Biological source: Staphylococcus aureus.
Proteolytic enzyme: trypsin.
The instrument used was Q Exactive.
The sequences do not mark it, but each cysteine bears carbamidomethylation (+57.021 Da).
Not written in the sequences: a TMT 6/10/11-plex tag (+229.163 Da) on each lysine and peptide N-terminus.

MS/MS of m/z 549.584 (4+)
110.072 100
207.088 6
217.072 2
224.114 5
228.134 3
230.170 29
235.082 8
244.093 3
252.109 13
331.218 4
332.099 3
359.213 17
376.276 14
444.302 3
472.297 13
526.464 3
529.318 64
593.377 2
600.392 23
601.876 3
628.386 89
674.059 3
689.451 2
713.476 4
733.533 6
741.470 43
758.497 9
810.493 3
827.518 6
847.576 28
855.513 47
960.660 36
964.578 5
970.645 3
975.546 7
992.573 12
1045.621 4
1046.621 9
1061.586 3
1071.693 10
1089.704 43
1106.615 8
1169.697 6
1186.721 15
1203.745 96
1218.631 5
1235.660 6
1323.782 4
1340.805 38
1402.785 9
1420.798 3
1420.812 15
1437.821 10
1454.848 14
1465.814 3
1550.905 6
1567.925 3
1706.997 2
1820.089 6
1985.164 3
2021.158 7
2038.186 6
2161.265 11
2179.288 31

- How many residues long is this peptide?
  It has 13 residues.

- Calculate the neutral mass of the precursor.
  The value is 2194.307 Da, the product of (m/z − 1.00728) and 4.

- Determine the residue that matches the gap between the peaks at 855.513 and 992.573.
  The separation is 137.060, consistent with histidine (H) at residue mass 137.059.

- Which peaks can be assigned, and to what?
  y1+ +K at 376.276, y2+ +K at 733.533, y3+ +N at 847.576, y4+ +I at 960.660, y5+ +E at 1089.704, y6+ +N at 1203.745, y7+ +H at 1340.805, y8+ +N at 1454.848, y9+ +L at 1567.925, b1+ +E at 359.213, b2+ +L at 472.297, b3+ +G at 529.318, b4+ +V at 628.386, b5+ +L at 741.470, b6+ +N at 855.513, b7+ +H at 992.573, b8+ +N at 1106.615, b9+ +E at 1235.660, y5-H2O+ at 1071.693, y6-NH3+ at 1186.721, y6-H2O++ at 593.377, y7-NH3+ at 1323.782, y8-NH3+ at 1437.821, y9-NH3+ at 1550.905, y11-NH3+ at 1706.997, y12-NH3+ at 1820.089, b7-NH3+ at 975.546, b9-NH3+ at 1218.631, a1+ at 331.218, a2+ at 444.302, a4+ at 600.392, a5+ at 713.476, a6+ at 827.518, a7+ at 964.578, int NH-CO at 224.114, int LN at 228.134, int NE at 244.093, int NH at 252.109, Imm-H at 110.072, cleaved tag at 230.170

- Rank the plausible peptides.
  ELGVLNHNEINKK
Conf.: confident